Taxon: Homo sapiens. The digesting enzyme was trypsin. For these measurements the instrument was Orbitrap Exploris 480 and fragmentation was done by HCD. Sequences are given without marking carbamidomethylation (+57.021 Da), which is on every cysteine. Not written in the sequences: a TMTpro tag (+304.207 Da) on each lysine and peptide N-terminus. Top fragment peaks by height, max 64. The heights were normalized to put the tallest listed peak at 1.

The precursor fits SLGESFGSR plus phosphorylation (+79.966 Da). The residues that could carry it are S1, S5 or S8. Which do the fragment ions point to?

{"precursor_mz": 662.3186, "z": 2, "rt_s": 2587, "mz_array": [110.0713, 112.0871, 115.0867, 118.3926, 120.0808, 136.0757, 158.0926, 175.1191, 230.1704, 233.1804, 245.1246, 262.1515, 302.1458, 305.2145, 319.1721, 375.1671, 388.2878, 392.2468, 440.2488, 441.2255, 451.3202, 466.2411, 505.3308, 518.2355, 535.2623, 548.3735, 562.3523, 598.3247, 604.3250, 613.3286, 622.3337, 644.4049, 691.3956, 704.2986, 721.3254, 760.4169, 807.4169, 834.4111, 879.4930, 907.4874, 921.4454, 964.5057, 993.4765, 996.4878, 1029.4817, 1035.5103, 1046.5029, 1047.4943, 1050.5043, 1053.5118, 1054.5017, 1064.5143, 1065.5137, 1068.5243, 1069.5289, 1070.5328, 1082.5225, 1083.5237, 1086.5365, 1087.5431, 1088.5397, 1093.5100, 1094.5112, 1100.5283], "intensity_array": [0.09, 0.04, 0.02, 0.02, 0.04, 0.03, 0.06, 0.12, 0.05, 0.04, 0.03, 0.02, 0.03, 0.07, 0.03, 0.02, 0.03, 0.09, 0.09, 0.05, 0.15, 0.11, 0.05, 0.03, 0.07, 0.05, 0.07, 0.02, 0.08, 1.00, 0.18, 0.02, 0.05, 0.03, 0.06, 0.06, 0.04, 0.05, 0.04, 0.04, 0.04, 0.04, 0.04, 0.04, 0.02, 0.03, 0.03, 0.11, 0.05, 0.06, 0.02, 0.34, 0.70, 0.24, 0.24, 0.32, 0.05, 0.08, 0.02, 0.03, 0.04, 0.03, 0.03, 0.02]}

With the modification at S5, the peptide reads SLGES(ph)FGSR. Judged by y_2 at 262.1515, y_3 at 319.1721 and y_4 at 466.2411, the fit is to S5 and not to S8. Supporting ion data: b_1 at 392.2468, b_2 at 505.3308 and b_3 at 562.3523. Fit: S5, not S1.

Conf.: confident, 99%
Ion assignments:
m/z 175.1191: y_1
m/z 262.1515: y_2
m/z 319.1721: y_3
m/z 466.2411: y_4
m/z 392.2468: b_1
m/z 505.3308: b_2
m/z 562.3523: b_3
m/z 691.3956: b_4
m/z 158.0926: y_1-NH3
m/z 245.1246: y_2-NH3
m/z 302.1458: y_3-NH3
m/z 535.2623: y_5-H3PO4
m/z 721.3254: y_7-H3PO4
m/z 834.4111: y_8-H3PO4
m/z 760.4169: b_5-H3PO4
m/z 907.4874: b_6-H3PO4
m/z 964.5057: b_7-H3PO4
m/z 613.3286: precursor-H3PO4++
m/z 112.0871: immonium R-NH3
m/z 120.0808: immonium F
m/z 305.2145: intact tag